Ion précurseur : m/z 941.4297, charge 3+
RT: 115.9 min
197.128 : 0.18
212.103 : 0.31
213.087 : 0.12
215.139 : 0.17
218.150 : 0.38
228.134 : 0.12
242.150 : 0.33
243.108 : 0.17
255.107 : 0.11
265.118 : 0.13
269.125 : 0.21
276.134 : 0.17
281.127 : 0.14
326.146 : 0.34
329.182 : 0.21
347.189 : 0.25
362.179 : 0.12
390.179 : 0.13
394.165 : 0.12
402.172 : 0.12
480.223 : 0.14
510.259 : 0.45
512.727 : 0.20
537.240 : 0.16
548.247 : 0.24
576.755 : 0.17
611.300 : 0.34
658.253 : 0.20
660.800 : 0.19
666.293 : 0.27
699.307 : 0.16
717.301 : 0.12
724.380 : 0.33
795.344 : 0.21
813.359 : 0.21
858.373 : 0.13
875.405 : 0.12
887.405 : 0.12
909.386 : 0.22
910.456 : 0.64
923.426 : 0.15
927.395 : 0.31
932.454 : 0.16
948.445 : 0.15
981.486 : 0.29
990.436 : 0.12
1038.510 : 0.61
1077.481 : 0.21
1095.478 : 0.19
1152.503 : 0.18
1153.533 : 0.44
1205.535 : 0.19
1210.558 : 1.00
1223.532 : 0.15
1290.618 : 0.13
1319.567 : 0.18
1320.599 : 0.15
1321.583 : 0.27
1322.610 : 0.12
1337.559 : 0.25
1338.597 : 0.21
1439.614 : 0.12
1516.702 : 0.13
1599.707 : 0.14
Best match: GGPGGPGGFEGGPAGAGGFQGN[Deamidated]GAGELTYEAK (high, 99%)
Modifications: deamidation on N22
Theoretical neutral mass: 2821.2580 Da
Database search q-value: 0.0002
Measured neutral mass: 2821.267 Da
Order not shown by the fragments: G1-P3, P6-G7, F9-E10, P13-A14, G17-F19, G25-E26, A31-K32
What each peak is:
int LT-H2O	197.13
b3	212.10
int LT	215.14
y2	218.15
int GAGG	243.11
int TY	265.12
b4	269.13
int FQ	276.13
b5	326.15
y3-H2O	329.18
y3	347.19
int GGFQ	390.18
b7	480.22
y4	510.26
b8	537.24
y5	611.30
y13-H2O(2+)	660.80
b9-H2O	666.29
y6	724.38
b10-H2O	795.34
b10	813.36
b12-H2O	909.39
y8	910.46
b12	927.40
y20(2+)	948.45
y9	981.49
y10	1038.51
b14-H2O	1077.48
b14	1095.48
b15	1152.50
y11	1153.53
b16-H2O	1205.54
y12	1210.56
b16	1223.53
b18-H2O	1319.57
y13-H2O	1320.60
y13-NH3	1321.58
y13	1338.60
y16	1599.71

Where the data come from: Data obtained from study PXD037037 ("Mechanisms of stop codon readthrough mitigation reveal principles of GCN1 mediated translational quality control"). Species in the dataset: Caenorhabditis elegans and Homo sapiens. Protease: trypsin. The spectra come from Q Exactive HF, and fragmentation was by HCD.